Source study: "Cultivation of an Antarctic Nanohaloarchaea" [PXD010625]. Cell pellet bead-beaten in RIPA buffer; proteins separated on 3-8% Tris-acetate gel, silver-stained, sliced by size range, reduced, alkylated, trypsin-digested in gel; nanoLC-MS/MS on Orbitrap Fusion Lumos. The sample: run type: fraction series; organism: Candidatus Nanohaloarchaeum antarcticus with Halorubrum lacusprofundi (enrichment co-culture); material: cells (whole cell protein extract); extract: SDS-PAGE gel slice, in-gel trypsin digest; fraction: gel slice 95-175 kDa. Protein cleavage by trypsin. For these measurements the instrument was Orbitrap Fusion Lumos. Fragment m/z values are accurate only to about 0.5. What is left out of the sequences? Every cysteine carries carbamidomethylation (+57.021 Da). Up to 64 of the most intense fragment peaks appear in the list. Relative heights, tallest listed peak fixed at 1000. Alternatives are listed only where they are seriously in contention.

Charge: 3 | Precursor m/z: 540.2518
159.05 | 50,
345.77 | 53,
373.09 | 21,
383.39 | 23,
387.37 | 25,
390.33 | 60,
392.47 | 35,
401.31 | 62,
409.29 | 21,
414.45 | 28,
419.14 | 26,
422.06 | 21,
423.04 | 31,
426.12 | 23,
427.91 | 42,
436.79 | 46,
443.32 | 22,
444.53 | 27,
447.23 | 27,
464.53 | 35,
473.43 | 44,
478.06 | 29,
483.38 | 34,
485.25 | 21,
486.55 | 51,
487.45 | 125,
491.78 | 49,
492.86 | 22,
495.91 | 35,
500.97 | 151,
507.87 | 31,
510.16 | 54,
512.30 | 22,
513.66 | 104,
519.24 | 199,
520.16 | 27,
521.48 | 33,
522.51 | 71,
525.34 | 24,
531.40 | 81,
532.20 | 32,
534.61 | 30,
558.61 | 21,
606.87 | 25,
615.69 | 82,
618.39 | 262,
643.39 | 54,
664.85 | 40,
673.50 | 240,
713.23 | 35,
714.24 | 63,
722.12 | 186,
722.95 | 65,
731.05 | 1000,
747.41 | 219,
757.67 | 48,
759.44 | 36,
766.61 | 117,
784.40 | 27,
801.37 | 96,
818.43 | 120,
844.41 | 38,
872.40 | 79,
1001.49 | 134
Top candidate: SADDRQQAEVEQSR, probability 99%
Modifications: none | Elemental formula: C62H103N23O28 | Theoretical neutral mass: 1617.7343 Da | Mass error: -0.4 ppm | Backbone bonds with an ion: 8 of 13 | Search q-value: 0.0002 | Neutral mass: 1617.734 Da | Order taken from the database: D4-Q7, Q12-R14
Annotation:
159.05 → b2
390.33 → y3
436.79 → b8²⁺
519.24 → y4
520.16 → y4 13C
615.69 → b11²⁺ or y10²⁺
618.39 → y5
673.50 → y11²⁺
731.05 → y12²⁺
747.41 → y6
766.61 → y13²⁺
784.40 → b7-NH3
801.37 → b7
818.43 → y7
872.40 → b8
1001.49 → b9